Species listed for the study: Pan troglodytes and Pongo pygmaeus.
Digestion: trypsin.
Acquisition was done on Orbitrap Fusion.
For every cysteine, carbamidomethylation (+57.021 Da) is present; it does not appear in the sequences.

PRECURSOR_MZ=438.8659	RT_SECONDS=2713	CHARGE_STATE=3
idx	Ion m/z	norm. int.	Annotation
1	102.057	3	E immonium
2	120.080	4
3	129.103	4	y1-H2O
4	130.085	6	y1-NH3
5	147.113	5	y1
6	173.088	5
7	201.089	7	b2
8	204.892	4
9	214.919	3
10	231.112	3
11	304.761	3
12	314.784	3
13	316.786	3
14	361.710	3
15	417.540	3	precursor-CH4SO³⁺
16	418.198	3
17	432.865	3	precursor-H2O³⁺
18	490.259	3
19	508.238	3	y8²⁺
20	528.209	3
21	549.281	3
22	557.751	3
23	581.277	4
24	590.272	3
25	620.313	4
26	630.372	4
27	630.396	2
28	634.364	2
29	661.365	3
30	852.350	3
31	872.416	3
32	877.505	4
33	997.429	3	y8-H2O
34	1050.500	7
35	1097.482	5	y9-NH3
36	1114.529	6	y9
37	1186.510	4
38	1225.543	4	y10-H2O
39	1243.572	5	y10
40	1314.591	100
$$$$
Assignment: AEVEAIM[+15.9949]EQLK plus a calcium ion in place of two protons (+37.947 Da), site not determined (0.35)